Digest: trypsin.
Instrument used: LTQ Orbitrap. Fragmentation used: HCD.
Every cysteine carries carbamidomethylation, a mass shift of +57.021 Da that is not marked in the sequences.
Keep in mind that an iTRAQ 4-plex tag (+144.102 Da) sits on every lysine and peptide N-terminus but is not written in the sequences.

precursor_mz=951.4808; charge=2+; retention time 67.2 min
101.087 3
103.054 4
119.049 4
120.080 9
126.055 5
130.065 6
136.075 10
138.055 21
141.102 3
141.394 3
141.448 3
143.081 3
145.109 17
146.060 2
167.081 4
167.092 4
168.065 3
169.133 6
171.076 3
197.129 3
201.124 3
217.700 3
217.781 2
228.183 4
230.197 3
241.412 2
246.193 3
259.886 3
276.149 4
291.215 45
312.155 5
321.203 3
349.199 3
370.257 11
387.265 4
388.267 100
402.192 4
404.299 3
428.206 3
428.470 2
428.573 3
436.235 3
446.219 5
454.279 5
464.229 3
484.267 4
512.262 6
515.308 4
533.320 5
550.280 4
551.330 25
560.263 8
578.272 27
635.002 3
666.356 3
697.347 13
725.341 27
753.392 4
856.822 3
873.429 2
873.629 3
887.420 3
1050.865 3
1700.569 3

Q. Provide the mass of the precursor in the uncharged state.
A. Using (m/z − 1.00728) × 2, the mass is 1900.947 Da.

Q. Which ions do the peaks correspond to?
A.
291.22	y(1) +K
388.27	y(2) +P
551.33	y(3) +Y
666.36	y(4) +D
753.39	y(5) +S
276.15	b(1) +M
464.23	b(3) +TS
578.27	b(4) +N
725.34	b(5) +F
370.26	y(2)-H2O
533.32	y(3)-H2O
446.22	b(3)-H2O
560.26	b(4)-H2O
349.20	a(2)
436.24	a(3)
550.28	a(4)
697.35	a(5)
169.13	internal PV-CO
197.13	internal PV
201.12	internal LS
312.16	internal PVD
120.08	F immonium
136.08	Y immonium
145.11	whole tag

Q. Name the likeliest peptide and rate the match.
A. MTSNFPVDLSDYPK 99%

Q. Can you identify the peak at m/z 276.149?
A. m/z 276.149 is identified as b(1), representing the first residue (M), charge 1+.

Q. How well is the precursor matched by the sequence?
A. The calculated m/z equals 951.4815; accordingly, the error equals -0.7 ppm.

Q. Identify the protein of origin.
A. Apolipoprotein B-100 (APOB, P04114), residues 1189 to 1202.

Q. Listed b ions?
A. b1, b3, b4 and b5.